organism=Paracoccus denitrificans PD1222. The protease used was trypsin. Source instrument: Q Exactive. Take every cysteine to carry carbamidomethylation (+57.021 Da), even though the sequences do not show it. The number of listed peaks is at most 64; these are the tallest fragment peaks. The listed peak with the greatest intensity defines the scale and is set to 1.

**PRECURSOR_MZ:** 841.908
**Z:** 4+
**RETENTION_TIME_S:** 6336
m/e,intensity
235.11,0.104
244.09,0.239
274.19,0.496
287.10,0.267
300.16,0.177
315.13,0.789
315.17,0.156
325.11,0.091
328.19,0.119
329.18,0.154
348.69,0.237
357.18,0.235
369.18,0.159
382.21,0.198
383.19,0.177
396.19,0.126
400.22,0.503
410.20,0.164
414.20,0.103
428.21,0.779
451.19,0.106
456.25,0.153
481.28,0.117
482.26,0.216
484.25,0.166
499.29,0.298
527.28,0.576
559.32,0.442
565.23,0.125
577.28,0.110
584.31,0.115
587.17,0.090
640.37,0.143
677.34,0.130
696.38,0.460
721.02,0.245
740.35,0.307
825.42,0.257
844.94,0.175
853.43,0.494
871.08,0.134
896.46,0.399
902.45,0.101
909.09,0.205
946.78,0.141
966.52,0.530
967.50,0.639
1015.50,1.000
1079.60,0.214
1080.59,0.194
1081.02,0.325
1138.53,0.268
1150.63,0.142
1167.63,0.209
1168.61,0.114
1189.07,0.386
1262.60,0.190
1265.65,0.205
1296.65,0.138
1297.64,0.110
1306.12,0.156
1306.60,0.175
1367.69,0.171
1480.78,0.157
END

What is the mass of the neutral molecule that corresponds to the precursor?
Computed: 3363.603 Da. Method: (m/z − 1.00728) × 4.

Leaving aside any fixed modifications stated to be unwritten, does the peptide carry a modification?
No modification to report.

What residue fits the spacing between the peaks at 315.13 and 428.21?
Gap: 113.08 | Match: leucine or isoleucine (L/I) | Residue mass: 113.08

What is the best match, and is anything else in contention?
* AGADLVLNSFTDMPEDHALAESLAAEHGVEVR 99%

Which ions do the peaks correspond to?
235.11: int SF | 244.09: int GAD | 274.19: y2 | 300.16: int ADL | 315.13: b4 | 315.17: int LNS | 328.19: int DLV | 348.69: y6++ | 357.18: int GADL | 400.22: a5 | 410.20: b5-H2O | 428.21: b5 | 451.19: int SFTD | 484.25: y9++ | 499.29: a6 | 527.28: b6 | 559.32: y5 | 584.31: y11++ | 640.37: b7 | 677.34: y19+++ | 696.38: y6 | 721.02: y20+++ | 825.42: y7 | 844.94: y16++ | 871.08: y24+++ | 896.46: y8 | 902.45: y17++ | 909.09: y25+++ | 946.78: y26+++ | 967.50: y9 | 1015.50: y19++ | 1080.59: y10 | 1081.02: y20++ | 1138.53: y21++ | 1167.63: y11 | 1189.07: y22++ | 1262.60: y23++ | 1296.65: y12 | 1306.12: y24++ | 1367.69: y13 | 1480.78: y14
Probably mixed in: DNGMDALIIYDDLSK/2 at m/z 841.90, with 287.10: b3 | 577.28: y5 | 740.35: y6 | 853.43: y7 | 966.52: y8 | 1079.60: y9